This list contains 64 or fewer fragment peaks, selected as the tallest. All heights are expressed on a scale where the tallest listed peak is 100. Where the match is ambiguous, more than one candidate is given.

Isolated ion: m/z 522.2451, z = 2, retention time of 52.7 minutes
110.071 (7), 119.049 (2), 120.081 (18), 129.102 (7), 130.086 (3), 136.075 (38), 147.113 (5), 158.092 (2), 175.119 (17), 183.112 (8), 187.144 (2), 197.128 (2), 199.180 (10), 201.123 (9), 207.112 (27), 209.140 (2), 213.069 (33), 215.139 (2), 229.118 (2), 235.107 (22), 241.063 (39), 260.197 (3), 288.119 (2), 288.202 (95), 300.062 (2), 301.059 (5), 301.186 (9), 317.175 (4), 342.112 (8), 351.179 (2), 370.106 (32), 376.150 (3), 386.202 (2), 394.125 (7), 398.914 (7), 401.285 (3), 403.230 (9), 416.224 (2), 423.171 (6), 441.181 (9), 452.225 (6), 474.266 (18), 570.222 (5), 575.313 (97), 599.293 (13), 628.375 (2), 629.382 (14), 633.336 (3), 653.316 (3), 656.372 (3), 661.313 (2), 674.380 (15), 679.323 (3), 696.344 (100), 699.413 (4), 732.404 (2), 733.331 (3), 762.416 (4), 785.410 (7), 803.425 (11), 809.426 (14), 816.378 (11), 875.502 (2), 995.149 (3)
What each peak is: y1 +R 175.12, y2 +I 288.20, y3 +D 403.23, y4 +A 474.27, y5 +T 575.31, y6 +V 674.38, y7 +E 803.43, b2 +C(pyrocam)P 241.06, b3 +E 370.11, b5 +VT 570.22, y1-NH3 158.09, y3-NH3 386.20, y6-H2O 656.37, y7-H2O 785.41, a2 213.07, a3 342.11, VT-H2O internal 183.11, VT internal 201.12, EV internal 229.12, TAD internal 288.12
Peptide call: C(pyrocam)PEVTADIR
Match probability: 75%
Observed mass: 1042.476 Da

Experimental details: Origin (species): Schistosoma mansoni. Recorded for this sample: material: esophageal fragment of adult worm; time: adult, 45 days after mouse infection. Digest: trypsin. Instrument for these spectra: Q Exactive HF.